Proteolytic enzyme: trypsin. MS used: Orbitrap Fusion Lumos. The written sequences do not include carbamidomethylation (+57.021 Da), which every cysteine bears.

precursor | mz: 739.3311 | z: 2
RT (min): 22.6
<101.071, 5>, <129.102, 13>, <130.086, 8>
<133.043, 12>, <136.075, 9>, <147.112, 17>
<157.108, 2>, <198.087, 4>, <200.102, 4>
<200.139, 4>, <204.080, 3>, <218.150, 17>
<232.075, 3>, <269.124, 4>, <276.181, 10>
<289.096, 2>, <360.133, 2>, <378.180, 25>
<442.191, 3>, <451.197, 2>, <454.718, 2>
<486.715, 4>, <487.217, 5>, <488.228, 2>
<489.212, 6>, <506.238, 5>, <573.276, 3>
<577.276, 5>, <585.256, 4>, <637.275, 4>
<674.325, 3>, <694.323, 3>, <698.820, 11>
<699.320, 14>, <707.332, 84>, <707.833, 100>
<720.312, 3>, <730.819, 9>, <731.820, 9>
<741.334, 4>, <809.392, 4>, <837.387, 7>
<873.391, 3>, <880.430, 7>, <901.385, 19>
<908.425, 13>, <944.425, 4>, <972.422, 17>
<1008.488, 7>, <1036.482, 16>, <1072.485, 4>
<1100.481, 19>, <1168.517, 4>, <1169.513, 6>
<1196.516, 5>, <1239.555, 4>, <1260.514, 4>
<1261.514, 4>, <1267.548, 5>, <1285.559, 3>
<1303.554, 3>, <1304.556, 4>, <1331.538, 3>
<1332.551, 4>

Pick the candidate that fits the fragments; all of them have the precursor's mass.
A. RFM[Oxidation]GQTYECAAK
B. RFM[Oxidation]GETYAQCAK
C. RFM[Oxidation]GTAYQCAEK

B (RFM[Oxidation]GETYAQCAK). Matched b and y fragment ions: 5 for A, 13 for B and 2 for C.

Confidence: almost certain
Peaks accounted for: 101.071 (immonium Q), 129.102 (y1-H2O), 130.086 (y1-NH3), 133.043 (immonium C(cam)), 136.075 (immonium Y), 147.112 (y1), 200.139 (y2-H2O), 218.150 (y2), 276.181 (a2), 360.133 (internal AQC), 378.180 (y3), 442.191 (b7-H2O++), 451.197 (b7++), 486.715 (b8++), 488.228 (y4-H2O), 489.212 (y4-NH3), 506.238 (y4), 573.276 (b5-CH4SO), 577.276 (y5), 637.275 (b5), 674.325 (b6-CH4SO), 707.332 (p-CH4SO++), 707.833 (p-CH4SO++ isotope), 720.312 (b6-H2O), 730.819 (p-NH3++), 837.387 (b7-CH4SO), 873.391 (a7), 901.385 (b7), 908.425 (b8-CH4SO), 944.425 (a8), 972.422 (b8), 1036.482 (b9-CH4SO), 1072.485 (a9), 1100.481 (b9), 1196.516 (b10-CH4SO), 1260.514 (b10), 1261.514 (b10 isotope), 1267.548 (b11-CH4SO), 1303.554 (y11-H2O), 1331.538 (b11), 1332.551 (b11 isotope)